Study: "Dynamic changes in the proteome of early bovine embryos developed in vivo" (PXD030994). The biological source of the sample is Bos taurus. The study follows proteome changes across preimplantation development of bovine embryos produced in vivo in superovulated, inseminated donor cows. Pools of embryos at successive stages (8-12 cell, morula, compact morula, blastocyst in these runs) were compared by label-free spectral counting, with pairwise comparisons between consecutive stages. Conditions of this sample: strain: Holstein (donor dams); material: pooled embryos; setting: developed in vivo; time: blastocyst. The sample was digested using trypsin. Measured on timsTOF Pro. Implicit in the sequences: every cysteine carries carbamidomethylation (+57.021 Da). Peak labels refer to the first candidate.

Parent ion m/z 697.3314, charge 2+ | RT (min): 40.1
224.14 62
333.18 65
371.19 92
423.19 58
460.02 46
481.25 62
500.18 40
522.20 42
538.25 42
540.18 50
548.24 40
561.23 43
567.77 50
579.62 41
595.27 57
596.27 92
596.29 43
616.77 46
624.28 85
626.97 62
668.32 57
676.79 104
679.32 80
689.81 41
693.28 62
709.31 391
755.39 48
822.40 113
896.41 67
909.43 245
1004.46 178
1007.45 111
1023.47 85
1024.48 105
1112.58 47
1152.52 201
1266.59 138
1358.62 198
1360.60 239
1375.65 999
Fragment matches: y3 = 333.18, y5 = 595.27, y6 = 709.31, y7 = 822.40, y8 = 909.43, y9 = 1023.47, y10 = 1152.52, b3 = 371.19, b2-H2O = 224.14, b6-NH3 = 668.32, b8-H2O = 896.41, y9 13C = 1024.48
Hits: {"QLENSLNDFGEK": "99%"}
PTMs: none; Elemental formula: C59H92N16O23; Calculated mass: 1392.6521 Da; Protein match: Threonine--tRNA ligase 1, cytoplasmic (TARS1, Q3ZBV8); Position in protein: 518-529; Protein's organism: Bos taurus